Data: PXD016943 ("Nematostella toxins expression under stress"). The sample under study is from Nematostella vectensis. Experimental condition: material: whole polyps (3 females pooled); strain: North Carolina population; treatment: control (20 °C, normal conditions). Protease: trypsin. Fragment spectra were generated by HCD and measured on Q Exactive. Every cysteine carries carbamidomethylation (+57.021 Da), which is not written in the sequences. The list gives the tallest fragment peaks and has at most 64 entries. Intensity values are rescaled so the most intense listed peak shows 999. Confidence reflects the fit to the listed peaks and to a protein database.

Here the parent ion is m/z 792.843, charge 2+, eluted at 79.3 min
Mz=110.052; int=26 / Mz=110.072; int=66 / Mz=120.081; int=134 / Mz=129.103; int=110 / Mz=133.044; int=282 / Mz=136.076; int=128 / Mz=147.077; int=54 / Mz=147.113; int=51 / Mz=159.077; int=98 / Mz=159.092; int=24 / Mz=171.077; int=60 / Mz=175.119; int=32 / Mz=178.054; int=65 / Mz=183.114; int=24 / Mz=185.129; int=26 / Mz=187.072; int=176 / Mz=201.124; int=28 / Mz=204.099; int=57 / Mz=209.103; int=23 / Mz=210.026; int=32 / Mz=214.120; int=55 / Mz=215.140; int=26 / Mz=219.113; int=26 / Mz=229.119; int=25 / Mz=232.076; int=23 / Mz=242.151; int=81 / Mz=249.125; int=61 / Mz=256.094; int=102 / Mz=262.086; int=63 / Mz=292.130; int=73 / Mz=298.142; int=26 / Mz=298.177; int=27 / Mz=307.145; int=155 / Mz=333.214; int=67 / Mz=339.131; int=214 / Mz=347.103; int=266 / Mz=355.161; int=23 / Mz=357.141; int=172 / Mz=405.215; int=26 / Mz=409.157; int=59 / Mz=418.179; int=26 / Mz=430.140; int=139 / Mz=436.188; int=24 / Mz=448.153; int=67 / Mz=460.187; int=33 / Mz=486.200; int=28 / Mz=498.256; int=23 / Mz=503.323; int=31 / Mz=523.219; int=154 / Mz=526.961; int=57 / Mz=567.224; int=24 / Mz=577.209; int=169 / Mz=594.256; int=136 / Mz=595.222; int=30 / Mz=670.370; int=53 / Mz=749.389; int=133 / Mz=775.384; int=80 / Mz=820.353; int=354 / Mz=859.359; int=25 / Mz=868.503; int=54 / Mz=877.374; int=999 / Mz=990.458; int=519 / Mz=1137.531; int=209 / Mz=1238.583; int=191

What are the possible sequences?
DACTFLGPEASECK
Reliability: 0.99

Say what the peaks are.
120.081 [Imm-F], 129.103 [y1-H2O], 133.044 [Imm-C(cam)], 147.113 [y1], 159.077 [a2], 187.072 [b2], 232.076 [internal AC], 249.125 [internal TF], 262.086 [internal CT], 298.142 [internal PEA], 307.145 [y2], 347.103 [b3], 355.161 [internal GPEA], 409.157 [internal CTF], 418.179 [y3-H2O], 430.140 [b4-H2O], 436.188 [y3], 448.153 [b4], 523.219 [y4], 567.224 [a5], 577.209 [b5-H2O], 594.256 [y5], 595.222 [b5], 820.353 [y7], 859.359 [y8-H2O], 877.374 [y8], 990.458 [y9], 1137.531 [y10], 1238.583 [y11]